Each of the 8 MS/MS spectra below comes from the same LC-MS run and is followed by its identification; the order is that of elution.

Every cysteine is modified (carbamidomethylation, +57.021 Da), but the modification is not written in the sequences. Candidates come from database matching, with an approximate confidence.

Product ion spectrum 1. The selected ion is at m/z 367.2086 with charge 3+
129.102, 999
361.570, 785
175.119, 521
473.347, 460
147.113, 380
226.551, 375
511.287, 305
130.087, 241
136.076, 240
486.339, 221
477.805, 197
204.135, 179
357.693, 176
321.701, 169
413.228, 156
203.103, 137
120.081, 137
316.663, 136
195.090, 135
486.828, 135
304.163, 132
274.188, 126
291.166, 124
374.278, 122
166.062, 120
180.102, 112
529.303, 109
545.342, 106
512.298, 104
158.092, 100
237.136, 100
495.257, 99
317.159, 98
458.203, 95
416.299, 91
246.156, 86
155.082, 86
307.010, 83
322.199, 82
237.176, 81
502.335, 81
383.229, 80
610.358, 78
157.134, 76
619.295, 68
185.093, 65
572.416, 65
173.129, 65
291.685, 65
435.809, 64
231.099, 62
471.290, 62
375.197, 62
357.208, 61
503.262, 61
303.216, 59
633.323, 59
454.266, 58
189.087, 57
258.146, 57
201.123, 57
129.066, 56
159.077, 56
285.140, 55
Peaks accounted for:
y1 175.119
y2 303.216
y3 416.299
y4 545.342
y5 2+ 321.701
y1-NH3 158.092
Peptide call: KVDDPEIKR (0.90)
Mods: none
Matched intensity: 11%
Bonds covered: 5 of 8

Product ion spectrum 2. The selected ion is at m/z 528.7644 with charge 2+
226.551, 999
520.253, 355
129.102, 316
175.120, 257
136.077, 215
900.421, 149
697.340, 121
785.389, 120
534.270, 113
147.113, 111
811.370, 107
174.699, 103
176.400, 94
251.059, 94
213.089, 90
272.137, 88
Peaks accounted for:
y1 175.120
y6 785.389
y7 900.421
b2 272.137
b4 534.270
b5 697.340
b6 811.370
p-NH3 2+ 520.253
imm. Y 136.077
Peptide call: RDVYYNAR (0.99)
Mods: none
Matched intensity: 46%
Bonds covered: 6 of 7

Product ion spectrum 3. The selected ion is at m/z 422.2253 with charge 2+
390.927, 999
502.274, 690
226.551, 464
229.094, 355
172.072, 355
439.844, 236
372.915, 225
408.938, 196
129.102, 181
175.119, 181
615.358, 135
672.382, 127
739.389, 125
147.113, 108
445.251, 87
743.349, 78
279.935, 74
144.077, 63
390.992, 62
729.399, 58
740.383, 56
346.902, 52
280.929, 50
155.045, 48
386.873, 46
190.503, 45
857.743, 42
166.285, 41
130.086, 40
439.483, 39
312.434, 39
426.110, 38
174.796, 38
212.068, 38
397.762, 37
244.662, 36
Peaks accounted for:
y1 175.119
y5 445.251
y6 502.274
y7 615.358
y8 672.382
y9 729.399
b2 172.072
b3 229.094
b2-NH3 155.045
b3-NH3 212.068
a2 144.077
Peptide call: NGGLGGGVGR (0.99)
Mods: none
Matched intensity: 39%
Bonds covered: 6 of 9

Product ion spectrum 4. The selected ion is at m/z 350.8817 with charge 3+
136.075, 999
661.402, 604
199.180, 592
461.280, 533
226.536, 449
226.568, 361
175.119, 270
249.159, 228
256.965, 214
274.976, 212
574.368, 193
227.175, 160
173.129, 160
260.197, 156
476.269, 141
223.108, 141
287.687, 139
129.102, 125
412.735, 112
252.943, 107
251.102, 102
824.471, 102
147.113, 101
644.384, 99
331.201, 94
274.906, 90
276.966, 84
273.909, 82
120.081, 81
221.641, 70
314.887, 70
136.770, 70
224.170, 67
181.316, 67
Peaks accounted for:
y1 175.119
y4 461.280
y5 574.368
y5 2+ 287.687
y6 661.402
y6 2+ 331.201
y7 824.471
y7 2+ 412.735
b2 227.175
y6-NH3 644.384
a2 199.180
int. YS-CO 223.108
int. YS 251.102
imm. Y 136.075
Peptide call: LLYSIGTKR (0.99)
Mods: none
Matched intensity: 59%
Bonds covered: 5 of 8

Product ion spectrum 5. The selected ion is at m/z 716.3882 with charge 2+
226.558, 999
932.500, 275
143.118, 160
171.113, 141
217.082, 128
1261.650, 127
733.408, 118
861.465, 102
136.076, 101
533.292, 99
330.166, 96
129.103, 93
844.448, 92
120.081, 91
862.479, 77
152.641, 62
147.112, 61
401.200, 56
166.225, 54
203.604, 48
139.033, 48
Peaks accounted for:
y1 147.112
y5 533.292
y7 733.408
y8 861.465
y9 932.500
y12 1261.650
b2 171.113
y1-H2O 129.103
a2 143.118
int. SEL 330.166
int. ASEL 401.200
Peptide call: VASELAQSLGDTLK (0.90)
Mods: none
Matched intensity: 44%
Bonds covered: 6 of 13

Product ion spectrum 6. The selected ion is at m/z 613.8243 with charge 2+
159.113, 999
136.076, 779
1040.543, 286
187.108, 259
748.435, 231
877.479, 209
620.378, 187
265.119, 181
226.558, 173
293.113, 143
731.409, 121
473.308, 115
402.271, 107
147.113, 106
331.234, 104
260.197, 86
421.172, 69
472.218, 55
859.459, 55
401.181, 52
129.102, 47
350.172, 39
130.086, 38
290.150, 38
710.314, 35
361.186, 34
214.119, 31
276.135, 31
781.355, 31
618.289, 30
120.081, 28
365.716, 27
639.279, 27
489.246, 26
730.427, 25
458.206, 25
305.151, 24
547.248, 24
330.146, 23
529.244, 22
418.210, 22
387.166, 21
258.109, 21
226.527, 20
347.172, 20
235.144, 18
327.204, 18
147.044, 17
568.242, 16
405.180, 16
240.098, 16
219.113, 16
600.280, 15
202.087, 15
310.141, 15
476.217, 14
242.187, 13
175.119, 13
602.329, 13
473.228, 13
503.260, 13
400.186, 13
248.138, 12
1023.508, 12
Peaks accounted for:
y1 147.113
y2 260.197
y3 331.234
y4 402.271
y5 473.308
y6 620.378
y7 748.435
y8 877.479
y9 1040.543
b2 187.108
b3 350.172
y1-H2O 129.102
y1-NH3 130.086
y2-H2O 242.187
y7-NH3 731.409
y8-H2O 859.459
y9-NH3 1023.508
a2 159.113
int. AAA 214.119
int. FA 219.113
int. EQ-H2O 240.098
int. QF-CO 248.138
int. EQ 258.109
int. YE-CO 265.119
int. QF 276.135
int. FAA 290.150
int. YE 293.113
int. AAAL 327.204
int. QFA 347.172
int. FAAA 361.186
int. QFAA 418.210
int. YEQ 421.172
int. EQFA 476.217
int. YEQF 568.242
imm. F 120.081
imm. Y 136.076
Peptide call: SVYEQFAAALK (0.99)
Mods: none
Matched intensity: 85%
Bonds covered: 9 of 10

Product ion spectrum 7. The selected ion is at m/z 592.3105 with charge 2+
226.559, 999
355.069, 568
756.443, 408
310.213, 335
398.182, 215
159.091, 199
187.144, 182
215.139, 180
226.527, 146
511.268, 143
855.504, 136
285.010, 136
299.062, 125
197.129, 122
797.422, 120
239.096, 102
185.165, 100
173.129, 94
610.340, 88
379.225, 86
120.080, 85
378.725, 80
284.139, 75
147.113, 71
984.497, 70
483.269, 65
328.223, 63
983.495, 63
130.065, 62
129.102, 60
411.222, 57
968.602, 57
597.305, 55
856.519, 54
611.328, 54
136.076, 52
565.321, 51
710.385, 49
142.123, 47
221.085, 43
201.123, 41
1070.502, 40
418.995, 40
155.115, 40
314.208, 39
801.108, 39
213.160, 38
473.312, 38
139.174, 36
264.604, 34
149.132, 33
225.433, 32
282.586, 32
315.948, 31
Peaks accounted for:
y1 147.113
y3 411.222
y4 597.305
y5 710.385
y6 797.422
y7 983.495
b2 201.123
y1-H2O 129.102
a2 173.129
imm. Y 136.076
imm. W 159.091
y7 13C 984.497
Peptide call: LSWSIWTYK (0.90)
Mods: none
Matched intensity: 15%
Bonds covered: 6 of 8

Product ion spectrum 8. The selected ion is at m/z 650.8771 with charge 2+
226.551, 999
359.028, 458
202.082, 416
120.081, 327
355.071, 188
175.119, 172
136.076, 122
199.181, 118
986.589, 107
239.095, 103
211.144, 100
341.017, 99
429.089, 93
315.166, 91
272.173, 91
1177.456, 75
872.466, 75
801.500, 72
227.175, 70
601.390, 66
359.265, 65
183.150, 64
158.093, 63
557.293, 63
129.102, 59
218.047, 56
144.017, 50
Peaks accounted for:
y3 359.265
y5 601.390
y7 801.500
y9 986.589
b2 202.082
b3 315.166
y1-H2O 129.102
Peptide call: SNLANTVLELVK (0.90)
Mods: none
Matched intensity: 21%
Bonds covered: 5 of 11

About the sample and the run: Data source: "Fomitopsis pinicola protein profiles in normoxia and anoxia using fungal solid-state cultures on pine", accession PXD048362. Organism of origin: Fomitopsis pinicola. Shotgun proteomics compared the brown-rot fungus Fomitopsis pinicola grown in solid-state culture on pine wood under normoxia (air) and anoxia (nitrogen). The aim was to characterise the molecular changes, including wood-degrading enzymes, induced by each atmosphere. Digestion of the proteins employed trypsin. Acquisition was done on Orbitrap Exploris 480.